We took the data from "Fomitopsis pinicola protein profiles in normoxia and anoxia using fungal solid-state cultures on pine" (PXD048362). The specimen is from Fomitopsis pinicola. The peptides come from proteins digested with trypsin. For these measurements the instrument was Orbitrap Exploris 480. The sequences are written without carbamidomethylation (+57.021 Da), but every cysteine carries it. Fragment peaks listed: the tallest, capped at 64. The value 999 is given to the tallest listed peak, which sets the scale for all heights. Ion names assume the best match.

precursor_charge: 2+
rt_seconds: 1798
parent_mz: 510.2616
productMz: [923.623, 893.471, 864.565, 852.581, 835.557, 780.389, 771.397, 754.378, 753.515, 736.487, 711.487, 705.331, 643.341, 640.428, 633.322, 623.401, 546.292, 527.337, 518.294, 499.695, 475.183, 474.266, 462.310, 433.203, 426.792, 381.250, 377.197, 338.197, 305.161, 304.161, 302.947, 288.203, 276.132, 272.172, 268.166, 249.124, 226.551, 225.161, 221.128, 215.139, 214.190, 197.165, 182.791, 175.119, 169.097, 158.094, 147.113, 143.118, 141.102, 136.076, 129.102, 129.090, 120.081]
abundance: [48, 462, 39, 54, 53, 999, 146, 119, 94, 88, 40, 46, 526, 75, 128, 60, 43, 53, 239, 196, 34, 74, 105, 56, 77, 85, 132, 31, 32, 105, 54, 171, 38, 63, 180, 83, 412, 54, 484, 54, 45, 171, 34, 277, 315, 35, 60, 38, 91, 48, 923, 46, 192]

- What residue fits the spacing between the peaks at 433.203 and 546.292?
  The step is 113.089; leucine or isoleucine (L/I) has residue mass 113.084 and matches it.

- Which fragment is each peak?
  120.081 [imm F]; 158.094 [y(1)-17]; 175.119 [y(1)]; 221.128 [a(2)]; 249.124 [b(2)]; 304.161 [y(2)]; 377.197 [y(6)-18^2]; 433.203 [y(3)]; 546.292 [y(4)]; 643.341 [y(5)]; 754.378 [y(6)-17]; 771.397 [y(6)]

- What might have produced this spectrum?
  TFQPIEER
ID confidence: 0.99

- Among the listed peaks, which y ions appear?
  y1, y2, y3, y4, y5 and y6.

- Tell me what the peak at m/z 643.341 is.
  The annotation at m/z 643.341 is y(5), which stands for the last 5 residues (PIEER), charge 1+.

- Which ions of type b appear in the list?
  b2.

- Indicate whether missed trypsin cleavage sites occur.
  No site was missed.